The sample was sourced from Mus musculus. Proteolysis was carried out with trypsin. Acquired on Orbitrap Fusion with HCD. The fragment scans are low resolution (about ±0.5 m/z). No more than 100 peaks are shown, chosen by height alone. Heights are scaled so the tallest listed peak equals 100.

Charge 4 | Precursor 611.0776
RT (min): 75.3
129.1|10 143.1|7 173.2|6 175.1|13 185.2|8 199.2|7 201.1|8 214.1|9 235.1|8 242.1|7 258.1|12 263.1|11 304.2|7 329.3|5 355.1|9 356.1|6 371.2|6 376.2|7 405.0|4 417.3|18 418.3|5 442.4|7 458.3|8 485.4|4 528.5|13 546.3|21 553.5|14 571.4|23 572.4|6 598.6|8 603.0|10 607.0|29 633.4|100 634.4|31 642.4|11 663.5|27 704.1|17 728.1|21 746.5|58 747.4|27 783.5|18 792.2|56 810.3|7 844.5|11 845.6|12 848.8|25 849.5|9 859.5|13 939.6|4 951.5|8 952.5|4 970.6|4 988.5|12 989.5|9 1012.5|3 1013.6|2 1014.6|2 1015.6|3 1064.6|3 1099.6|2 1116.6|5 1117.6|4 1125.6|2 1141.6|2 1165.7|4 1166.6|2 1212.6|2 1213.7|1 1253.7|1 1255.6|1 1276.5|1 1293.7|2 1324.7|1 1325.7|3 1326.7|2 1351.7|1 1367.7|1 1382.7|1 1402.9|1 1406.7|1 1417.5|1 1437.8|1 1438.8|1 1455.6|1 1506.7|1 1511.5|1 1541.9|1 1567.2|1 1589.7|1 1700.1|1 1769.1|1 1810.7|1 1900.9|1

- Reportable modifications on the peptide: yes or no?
  Nope.

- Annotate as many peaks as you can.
  - 175.1: y1
- 304.2: y2
- 417.3: y3
- 546.3: y4
- 633.4: y5
- 746.5: y6
- 859.5: y7
- 988.5: y8
- 1116.6: y9
- 258.1: b2
- 329.3: b3
- 458.3: b4
- 642.4: b6
- 1141.6: b10
- 1212.6: b11
- 1325.7: b12
- 663.5: b12^2
- 792.2: b14^2
- 528.5: b14^3
- 848.8: b15^2
- 970.6: y8-H2O
- 1099.6: y9-NH3
- 939.6: b17-H2O^2
- 571.4: b10^2 or b5
- 418.3: y3+i
- 634.4: y5+i
- 747.4: y6+i
- 989.5: y8+i
- 1117.6: y9+i
- 1213.7: b11+i
- 1326.7: b12+i

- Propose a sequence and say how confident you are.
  {"KEAELAEKNQALQELISELER": 0.99}

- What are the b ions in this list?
  b2, b3, b4, b6, b10, b11, b12, b14 and b15.